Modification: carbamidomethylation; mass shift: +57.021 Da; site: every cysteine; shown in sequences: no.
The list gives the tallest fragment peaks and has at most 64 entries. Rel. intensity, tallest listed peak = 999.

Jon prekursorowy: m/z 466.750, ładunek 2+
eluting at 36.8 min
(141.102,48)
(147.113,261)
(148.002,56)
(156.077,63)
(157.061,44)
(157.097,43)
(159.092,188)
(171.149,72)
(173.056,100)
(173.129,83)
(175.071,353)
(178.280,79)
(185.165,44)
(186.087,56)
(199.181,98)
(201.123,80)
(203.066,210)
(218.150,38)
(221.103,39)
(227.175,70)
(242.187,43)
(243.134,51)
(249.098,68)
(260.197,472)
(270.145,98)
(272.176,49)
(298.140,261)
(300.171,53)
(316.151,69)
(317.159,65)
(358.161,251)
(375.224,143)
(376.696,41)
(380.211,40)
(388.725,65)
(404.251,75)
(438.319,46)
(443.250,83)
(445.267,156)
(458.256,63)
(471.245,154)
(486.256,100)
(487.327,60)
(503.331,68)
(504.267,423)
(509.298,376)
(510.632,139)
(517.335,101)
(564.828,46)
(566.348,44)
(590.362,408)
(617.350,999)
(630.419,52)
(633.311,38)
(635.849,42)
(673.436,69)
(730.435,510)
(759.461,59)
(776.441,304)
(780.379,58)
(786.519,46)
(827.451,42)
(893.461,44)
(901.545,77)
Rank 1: DSLLEDIK 99%
Mods: none
Matched intensity: 56%
Cleavages seen: 6 of 7
From protein: Centrosomal protein of 162 kDa (CEP162, Q5TB80)
Protein positions: 799-806
Taxon: Homo sapiens
Observed mass: 931.485 Da
Order not shown by the fragments: D1-S2
Assigned peaks: {"147.113": "y1", "173.129": "internal SL-CO", "175.071": "a2", "199.181": "internal LL-CO", "201.123": "internal SL", "203.066": "b2", "227.175": "internal LL", "242.187": "y2-H2O", "243.134": "internal LE", "260.197": "y2", "298.140": "b3-H2O", "300.171": "y5-H2O++", "316.151": "b3", "358.161": "internal LED", "375.224": "y3", "443.250": "internal SLLE", "471.245": "internal LLED", "486.256": "y4-H2O", "504.267": "y4", "617.350": "y5", "730.435": "y6"}

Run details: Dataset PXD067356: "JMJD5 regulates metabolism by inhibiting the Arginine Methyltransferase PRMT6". Species listed for the study: Homo sapiens and Mus musculus. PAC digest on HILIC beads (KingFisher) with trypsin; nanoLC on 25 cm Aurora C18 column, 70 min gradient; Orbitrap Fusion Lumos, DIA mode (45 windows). Experimental condition: genotype: JMJD5 catalytically dead mutant. The protease here was trypsin. Instrument used: Orbitrap Fusion Lumos. Fragmentation used: HCD.